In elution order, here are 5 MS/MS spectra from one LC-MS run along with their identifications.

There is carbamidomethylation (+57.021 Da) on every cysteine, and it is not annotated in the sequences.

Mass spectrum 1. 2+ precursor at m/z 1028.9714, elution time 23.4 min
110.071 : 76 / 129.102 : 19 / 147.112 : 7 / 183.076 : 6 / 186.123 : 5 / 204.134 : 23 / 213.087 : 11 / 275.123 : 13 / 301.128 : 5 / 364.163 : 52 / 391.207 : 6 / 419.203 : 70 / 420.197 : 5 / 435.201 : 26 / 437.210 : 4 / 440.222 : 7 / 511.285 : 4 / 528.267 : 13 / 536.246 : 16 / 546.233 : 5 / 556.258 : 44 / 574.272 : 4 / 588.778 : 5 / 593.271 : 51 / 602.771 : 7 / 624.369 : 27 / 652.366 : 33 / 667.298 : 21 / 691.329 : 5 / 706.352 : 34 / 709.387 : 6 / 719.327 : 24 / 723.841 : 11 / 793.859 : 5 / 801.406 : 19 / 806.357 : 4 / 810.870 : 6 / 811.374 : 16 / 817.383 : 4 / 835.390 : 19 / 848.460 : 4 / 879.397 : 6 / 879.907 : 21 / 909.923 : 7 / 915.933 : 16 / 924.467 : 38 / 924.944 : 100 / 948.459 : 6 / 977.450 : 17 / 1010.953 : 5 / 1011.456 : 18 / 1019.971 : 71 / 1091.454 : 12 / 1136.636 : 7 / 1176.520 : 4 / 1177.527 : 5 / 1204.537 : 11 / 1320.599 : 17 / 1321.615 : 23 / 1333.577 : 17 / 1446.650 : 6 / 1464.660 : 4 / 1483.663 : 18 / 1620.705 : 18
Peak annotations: 147.11 is y1, 204.13 is y2, 364.16 is y3, 435.20 is y4, 536.25 is y5, 593.27 is y6, 706.35 is y7, 835.39 is y8, 588.78 is y11++, 1320.60 is y13, 1483.66 is y14, 1620.71 is y15, 810.87 is y15++, 879.40 is y16++, 437.21 is b4, 574.27 is b5, 1464.66 is b13, 129.10 is y1-H2O, 186.12 is y2-H2O, 817.38 is y8-H2O, 948.46 is y18-H2O++, 183.08 is b2-H2O, 419.20 is b4-H2O, 556.26 is b5-H2O, 719.33 is b6-H2O, 806.36 is b7-H2O, 1091.45 is b10-H2O, 546.23 is b10-H2O++, 1204.54 is b11-H2O, 602.77 is b11-H2O++, 1333.58 is b12-H2O, 667.30 is b12-H2O++, 1446.65 is b13-H2O, 723.84 is b13-H2O++, 1019.97 is p-H2O++, 275.12 is internal HH, 301.13 is internal HY, 110.07 is Imm-H
Proposed sequence: (+42.01)-TGVHHYSGNNIELGTACGK
Reliability: fairly confident, 90%

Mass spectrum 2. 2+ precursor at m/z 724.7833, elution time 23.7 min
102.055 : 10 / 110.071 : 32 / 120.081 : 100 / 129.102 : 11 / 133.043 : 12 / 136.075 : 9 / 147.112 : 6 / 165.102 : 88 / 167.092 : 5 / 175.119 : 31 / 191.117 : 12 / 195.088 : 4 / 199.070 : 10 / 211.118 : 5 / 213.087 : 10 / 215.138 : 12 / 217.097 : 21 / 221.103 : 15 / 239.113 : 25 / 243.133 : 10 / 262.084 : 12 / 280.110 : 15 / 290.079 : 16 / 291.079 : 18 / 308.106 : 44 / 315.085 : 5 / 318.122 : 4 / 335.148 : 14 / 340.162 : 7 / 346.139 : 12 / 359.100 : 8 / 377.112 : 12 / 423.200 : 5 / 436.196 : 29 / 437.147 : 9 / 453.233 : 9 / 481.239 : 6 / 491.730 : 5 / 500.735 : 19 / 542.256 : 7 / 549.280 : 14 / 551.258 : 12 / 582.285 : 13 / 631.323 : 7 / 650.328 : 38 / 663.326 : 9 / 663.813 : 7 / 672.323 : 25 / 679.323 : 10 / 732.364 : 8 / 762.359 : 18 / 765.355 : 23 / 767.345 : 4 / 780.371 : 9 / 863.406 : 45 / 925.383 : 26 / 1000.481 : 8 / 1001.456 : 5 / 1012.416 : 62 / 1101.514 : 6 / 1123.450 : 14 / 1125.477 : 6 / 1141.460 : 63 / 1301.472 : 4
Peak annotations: 175.12 is y1, 335.15 is y2, 436.20 is y3, 549.28 is y4, 650.33 is y5, 765.36 is y6, 925.38 is y7, 1012.42 is y8, 1141.46 is y9, 308.11 is b2, 437.15 is b3, 318.12 is y2-NH3, 1123.45 is y9-H2O, 280.11 is a2, 215.14 is internal TL, 262.08 is internal TC, 290.08 is internal CE, 359.10 is internal CES-H2O, 377.11 is internal CES, 102.06 is Imm-E, 120.08 is Imm-F, 133.04 is Imm-C(cam)
Proposed sequence: FCESCDTLTCR
Reliability: confident, 99%

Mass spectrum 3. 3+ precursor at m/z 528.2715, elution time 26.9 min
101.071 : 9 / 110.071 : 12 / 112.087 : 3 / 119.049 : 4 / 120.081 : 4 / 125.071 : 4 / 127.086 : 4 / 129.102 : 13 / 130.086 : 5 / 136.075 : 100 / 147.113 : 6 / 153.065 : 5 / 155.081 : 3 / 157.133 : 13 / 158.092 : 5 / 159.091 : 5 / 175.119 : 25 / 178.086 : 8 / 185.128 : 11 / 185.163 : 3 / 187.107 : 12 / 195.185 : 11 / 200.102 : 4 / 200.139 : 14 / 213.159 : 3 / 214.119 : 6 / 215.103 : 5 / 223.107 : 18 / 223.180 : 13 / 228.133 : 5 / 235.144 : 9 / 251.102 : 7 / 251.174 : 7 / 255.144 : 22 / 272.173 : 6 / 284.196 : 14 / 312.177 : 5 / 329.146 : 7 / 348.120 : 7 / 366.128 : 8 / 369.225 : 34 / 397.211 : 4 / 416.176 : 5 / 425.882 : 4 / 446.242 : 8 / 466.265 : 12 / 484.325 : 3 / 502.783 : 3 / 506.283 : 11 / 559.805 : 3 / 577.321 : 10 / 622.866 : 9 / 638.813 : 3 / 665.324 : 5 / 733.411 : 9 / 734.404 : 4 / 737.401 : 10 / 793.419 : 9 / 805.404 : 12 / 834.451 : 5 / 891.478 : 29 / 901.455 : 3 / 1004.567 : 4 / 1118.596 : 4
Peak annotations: 175.12 is y1, 272.17 is y2, 369.23 is y3, 506.28 is y4, 577.32 is y5, 733.41 is y7, 834.45 is y8, 891.48 is y9, 446.24 is y9++, 1004.57 is y10, 502.78 is y10++, 1118.60 is y11, 559.81 is y11++, 251.10 is b2, 366.13 is b3, 158.09 is y1-NH3, 255.14 is y2-NH3, 348.12 is b3-H2O, 223.11 is a2, 187.11 is internal DV-CO, 200.14 is internal NI-CO, 214.12 is internal VN, 215.10 is internal DV, 228.13 is internal NI, 329.15 is internal DVN, 416.18 is internal SDVN, 110.07 is Imm-H, 112.09 is Imm-R-NH3, 136.08 is Imm-Y
Proposed sequence: YSDVNIGTGVAHPPR
Reliability: confident, 99%

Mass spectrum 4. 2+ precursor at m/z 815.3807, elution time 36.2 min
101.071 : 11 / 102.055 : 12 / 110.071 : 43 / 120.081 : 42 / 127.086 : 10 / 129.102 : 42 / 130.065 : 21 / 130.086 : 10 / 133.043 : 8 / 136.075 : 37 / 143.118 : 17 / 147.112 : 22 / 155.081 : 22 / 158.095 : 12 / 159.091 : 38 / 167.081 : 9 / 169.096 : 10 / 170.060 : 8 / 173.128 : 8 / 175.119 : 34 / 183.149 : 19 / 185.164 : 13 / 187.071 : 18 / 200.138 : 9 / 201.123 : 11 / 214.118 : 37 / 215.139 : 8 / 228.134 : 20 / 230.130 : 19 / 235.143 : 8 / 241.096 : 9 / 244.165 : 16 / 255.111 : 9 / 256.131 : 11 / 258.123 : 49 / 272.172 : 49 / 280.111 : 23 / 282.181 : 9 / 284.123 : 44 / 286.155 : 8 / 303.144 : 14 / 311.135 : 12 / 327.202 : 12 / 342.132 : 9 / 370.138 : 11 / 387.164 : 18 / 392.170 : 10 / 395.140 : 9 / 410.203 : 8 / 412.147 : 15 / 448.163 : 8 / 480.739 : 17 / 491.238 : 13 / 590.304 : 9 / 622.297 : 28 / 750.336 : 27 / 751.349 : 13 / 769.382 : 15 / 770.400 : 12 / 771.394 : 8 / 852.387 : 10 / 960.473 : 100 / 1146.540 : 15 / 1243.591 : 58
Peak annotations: 175.12 is y1, 392.17 is y3, 491.24 is y4, 590.30 is y5, 750.34 is y6, 960.47 is y8, 480.74 is y8++, 1146.54 is y10, 1243.59 is y11, 622.30 is y11++, 258.12 is b2, 387.16 is b3, 158.10 is y1-NH3, 230.13 is a2, 284.12 is internal EPG, 102.06 is Imm-E, 133.04 is Imm-C(cam), 159.09 is Imm-W
Proposed sequence: WAEPGEPICVVCGR
Reliability: confident, 99%

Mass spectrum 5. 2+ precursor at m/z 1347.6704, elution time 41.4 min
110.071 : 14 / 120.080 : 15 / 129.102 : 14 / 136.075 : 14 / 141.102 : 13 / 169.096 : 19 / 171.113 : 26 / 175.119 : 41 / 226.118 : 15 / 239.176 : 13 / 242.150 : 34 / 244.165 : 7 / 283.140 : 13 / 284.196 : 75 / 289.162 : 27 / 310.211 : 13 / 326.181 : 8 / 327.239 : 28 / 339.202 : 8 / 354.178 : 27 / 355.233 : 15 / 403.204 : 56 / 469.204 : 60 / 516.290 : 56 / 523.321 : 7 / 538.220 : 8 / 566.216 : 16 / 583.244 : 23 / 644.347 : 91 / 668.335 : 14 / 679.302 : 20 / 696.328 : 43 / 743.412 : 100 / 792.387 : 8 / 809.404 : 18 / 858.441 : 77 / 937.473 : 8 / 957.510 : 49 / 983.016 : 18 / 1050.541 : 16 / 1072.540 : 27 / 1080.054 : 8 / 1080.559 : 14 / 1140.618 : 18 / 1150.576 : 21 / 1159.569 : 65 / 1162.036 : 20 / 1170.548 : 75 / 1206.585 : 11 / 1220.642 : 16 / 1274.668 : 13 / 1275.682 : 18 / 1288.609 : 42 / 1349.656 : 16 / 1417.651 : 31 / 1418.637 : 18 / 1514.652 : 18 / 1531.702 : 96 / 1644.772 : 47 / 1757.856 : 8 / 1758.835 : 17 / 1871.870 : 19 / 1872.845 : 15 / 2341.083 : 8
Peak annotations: 175.12 is y1, 289.16 is y2, 403.20 is y3, 516.29 is y4, 644.35 is y5, 743.41 is y6, 858.44 is y7, 957.51 is y8, 1072.54 is y9, 1159.57 is y10, 1288.61 is y11, 1417.65 is y12, 1531.70 is y13, 1644.77 is y14, 1757.86 is y15, 1170.55 is y22++, 171.11 is b2, 284.20 is b3, 355.23 is b4, 523.32 is b6, 937.47 is b11, 1514.65 is y13-NH3, 1162.04 is y22-NH3++, 327.24 is a4, 141.10 is internal AP-CO, 169.10 is internal AP, 226.12 is internal PAG, 242.15 is internal QL, 283.14 is internal PAGG, 339.20 is internal GLAP, 354.18 is internal PAGGA, 469.20 is internal PAGGAD
Proposed sequence: IGLAPAGGADNLINEESDVDVQLNNR
Reliability: confident, 99%

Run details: Sample: Homo sapiens. The sample: run type: fraction series; strain: MHCC97H; material: cells; health: hepatocellular carcinoma; method: Q Exactive, data-dependent LC-MS/MS. Frag. method: HCD.